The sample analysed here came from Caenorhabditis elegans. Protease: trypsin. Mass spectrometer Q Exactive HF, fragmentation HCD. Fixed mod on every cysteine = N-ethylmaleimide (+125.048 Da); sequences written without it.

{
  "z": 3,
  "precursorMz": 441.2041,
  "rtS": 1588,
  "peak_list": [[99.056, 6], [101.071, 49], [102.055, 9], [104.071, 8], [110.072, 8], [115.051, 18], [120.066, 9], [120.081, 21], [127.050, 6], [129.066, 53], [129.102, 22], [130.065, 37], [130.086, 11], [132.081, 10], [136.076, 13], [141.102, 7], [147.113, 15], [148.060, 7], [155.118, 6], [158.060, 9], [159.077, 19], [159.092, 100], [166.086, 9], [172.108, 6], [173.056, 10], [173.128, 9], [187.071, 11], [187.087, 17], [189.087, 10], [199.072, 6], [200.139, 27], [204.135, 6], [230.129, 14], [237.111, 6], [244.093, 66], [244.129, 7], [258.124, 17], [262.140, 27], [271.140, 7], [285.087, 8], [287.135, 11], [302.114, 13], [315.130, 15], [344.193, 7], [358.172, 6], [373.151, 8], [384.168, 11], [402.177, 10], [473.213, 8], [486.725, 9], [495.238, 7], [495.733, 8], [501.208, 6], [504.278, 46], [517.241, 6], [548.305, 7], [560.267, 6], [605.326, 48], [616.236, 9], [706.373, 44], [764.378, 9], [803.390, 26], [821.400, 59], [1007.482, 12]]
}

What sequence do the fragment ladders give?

Precursor m/z = 441.2041, charge = 3+, neutral mass = 1320.590 Da.

y series read C-terminus first; origin at water plus a proton (19.018):
y1 147.113: +128.095 = K
y2 262.140: +115.027 = D
y(n) 504.278: +242.138 = tentatively E + L/I, or K + N, order unknown
y(n) 605.326: +101.048 = T
y(n) 706.373: +101.047 = T
y(n) 821.400: +115.027 = D
y(n) 1007.482: +186.082 = W
Final y -> MH+: 314.12 = an unassigned stretch

In the b series, reading runs from the N-terminus and begins at a proton (1.007):
b(n) 129.066: +128.059 = tentatively Q, or A + G, order unknown
b(n) 244.093: +115.027 = D
b(n) 315.130: +71.037 = A
b(n) 501.208: +186.078 = W
b(n) 616.236: +115.028 = D

Partial sequence: [gap 128.059]DAWDTT[gap 242.138]DK.

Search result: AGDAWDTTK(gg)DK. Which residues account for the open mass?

Gap 128.059 -> AG (128.059)
Gap 242.138 -> K(gg) (242.138)
Calculated mass 1320.595 Da; observed 1320.590 Da.

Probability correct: 0.99
Fragment matches:
101.071 a2
129.066 b2
129.102 y1-H2O
130.086 y1-NH3
147.113 y1
159.077 internal-DA-CO
159.092 imm(W)
173.056 internal-GD
187.071 internal-DA
230.129 internal-AW-CO
244.093 b3
244.129 y2-H2O
258.124 internal-AW
262.140 y2
287.135 a4
302.114 internal-WD
315.130 b4
344.193 internal-TK(gg)
358.172 internal-K(gg)D
373.151 internal-DAW
473.213 a5
495.238 y7-H2O^2+
495.733 y7-NH3^2+
501.208 b5
504.278 y3
560.267 internal-DTTK(gg)
605.326 y4
616.236 b6
706.373 y5
803.390 y6-H2O
821.400 y6
1007.482 y7